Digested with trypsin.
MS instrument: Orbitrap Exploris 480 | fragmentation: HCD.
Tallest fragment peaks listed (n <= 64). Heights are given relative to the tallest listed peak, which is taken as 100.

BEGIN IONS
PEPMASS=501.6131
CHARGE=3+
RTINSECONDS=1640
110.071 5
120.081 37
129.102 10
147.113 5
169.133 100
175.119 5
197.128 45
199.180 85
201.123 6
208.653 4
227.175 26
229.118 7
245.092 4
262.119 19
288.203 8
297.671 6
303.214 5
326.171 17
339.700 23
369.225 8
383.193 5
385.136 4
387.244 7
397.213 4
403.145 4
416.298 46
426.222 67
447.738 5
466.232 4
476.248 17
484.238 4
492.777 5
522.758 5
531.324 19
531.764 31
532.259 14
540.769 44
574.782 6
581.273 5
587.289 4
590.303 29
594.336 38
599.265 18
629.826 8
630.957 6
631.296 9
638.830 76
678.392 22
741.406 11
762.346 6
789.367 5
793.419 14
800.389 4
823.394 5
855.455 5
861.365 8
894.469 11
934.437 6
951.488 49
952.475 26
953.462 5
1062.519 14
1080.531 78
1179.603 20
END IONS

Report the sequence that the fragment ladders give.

For the precursor at m/z 501.6131 in charge state 3+, the neutral mass is 1501.817 Da.

y ions in order from the C-terminus, measured from water plus a proton (19.018):
y1 147.113: +128.095 = K
y2 303.214: +156.101 = R
y3 416.298: +113.084 = L/I
y4 531.324: +115.026 = D
y5 678.392: +147.068 = F
y6 793.419: +115.027 = D
y7 894.469: +101.050 = T
y8 951.488: +57.019 = G
y9 1080.531: +129.043 = E
y10 1179.603: +99.072 = V
Delta (MH+ - last y): 323.22 = a gap that this step does not resolve

Reading, N- to C-terminus: [323.22]VEGTDFDLRK (unresolved stretches are given as masses). Each L may be isoleucine.

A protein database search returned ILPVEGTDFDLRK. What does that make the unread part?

323.22 Da is ILP, whose residues add up to 323.221.
Peptide mass: 1501.814 Da (calculated).

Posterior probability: 0.99
Interpreted peaks:
y1: 147.113
y2: 303.214
y3: 416.298
y3++: 208.653
y4: 531.324
y5: 678.392
y5++: 339.700
y6: 793.419
y6++: 397.213
y7: 894.469
y7++: 447.738
y8: 951.488
y8++: 476.248
y9: 1080.531
y9++: 540.769
y10: 1179.603
y10++: 590.303
y11++: 638.830
y11+++: 426.222
b2: 227.175
y1-H2O: 129.102
y9-H2O: 1062.519
y9-H2O++: 531.764
y9-NH3++: 532.259
y11-H2O++: 629.826
a2: 199.180
PV-CO internal: 169.133
PV internal: 197.128
VE-CO internal: 201.123
VE internal: 229.118
PVE internal: 326.171
PVEG internal: 383.193
EGTD internal: 403.145
PVEGT internal: 484.238
PVEGTD internal: 599.265
F immonium: 120.081